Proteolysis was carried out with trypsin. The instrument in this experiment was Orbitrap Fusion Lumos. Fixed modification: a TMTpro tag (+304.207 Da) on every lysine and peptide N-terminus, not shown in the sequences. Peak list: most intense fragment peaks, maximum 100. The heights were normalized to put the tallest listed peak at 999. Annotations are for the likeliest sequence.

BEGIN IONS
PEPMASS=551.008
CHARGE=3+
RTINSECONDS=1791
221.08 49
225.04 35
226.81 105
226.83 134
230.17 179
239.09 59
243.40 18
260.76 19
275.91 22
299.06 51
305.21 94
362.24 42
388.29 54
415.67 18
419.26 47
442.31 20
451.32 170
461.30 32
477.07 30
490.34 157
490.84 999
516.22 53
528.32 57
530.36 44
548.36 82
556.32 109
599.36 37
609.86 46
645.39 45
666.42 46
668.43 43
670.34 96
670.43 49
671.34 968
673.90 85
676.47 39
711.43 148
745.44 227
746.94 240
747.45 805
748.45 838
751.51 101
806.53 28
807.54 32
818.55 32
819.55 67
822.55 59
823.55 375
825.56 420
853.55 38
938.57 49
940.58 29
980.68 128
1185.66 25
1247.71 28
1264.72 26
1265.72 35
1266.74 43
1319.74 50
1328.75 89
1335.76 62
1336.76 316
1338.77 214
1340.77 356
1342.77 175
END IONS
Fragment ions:
305.21: cleaved tag
362.24: b1
419.26: b2
442.31: y2^2
451.32: y1
490.84: y3^2
528.32: a3
548.36: y4^2
556.32: b3
645.39: y6^2
671.34: b4
980.68: y3
Top hit: GGHDPKK, probability 0.99
Modifications: only the fixed ones; Elemental formula: C55[13C]21H126N14[15N]6O19; Monoisotopic mass: 1650.0035 Da; Intensity explained: 30%; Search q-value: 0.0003; Neutral mass: 1650.002 Da; Order not fixed by the main ion series: none